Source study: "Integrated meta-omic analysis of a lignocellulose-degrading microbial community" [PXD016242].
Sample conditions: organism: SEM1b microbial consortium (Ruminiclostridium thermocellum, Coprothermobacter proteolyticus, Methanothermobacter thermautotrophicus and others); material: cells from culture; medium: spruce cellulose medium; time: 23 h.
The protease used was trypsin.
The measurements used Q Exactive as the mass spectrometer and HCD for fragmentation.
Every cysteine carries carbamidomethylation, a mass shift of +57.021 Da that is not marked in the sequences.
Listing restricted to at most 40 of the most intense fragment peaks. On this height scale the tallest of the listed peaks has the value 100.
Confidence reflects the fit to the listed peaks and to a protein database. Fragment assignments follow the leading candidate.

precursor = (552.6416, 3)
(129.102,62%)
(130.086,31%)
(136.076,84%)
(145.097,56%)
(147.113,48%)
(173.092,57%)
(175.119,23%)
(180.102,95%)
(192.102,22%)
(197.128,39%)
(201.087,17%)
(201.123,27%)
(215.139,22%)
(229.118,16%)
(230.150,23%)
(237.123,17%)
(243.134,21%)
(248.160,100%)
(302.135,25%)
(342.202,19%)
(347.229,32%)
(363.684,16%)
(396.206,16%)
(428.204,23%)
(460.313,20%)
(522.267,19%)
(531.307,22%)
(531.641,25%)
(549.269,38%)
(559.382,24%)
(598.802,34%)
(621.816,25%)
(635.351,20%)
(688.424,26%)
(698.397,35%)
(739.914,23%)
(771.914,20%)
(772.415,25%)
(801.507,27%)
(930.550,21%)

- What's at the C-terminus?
  Lysine (K).

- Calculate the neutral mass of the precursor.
  It comes to 1654.903 Da, via (m/z − 1.00728) × 3.

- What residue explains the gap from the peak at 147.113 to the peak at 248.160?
  Between the peaks lies a gap of 101.047, matching threonine (T), for which the residue mass is 101.048.

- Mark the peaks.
  129.102: y1-H2O | 130.086: y1-NH3 | 147.113: y1 | 197.128: b2-CH4SO | 230.150: y2-H2O | 248.160: y2 | 342.202: internal LEV | 347.229: y3 | 363.684: b6^2 | 428.204: b7^2 | 460.313: y4 | 531.307: p-CH4SO^3 | 531.641: p-CH4SO^3 13C | 549.269: b9^2 | 559.382: y5 | 598.802: b10^2 | 688.424: y6 | 698.397: y12^2 | 739.914: y13-CH4SO^2 | 771.914: y13^2 | 772.415: y13^2 13C | 801.507: y7 | 930.550: y8

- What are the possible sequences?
    LM[Oxidation]KEHAELEVLVTK - confident

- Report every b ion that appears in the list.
  b6, b7, b9 and b10.

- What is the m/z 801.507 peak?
  The signal at m/z 801.507 corresponds to y7, namely the last 7 residues (LEVLVTK), charge 1+.

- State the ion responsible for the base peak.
  m/z 248.160 is y2: the last 2 residues (TK), charge 1+.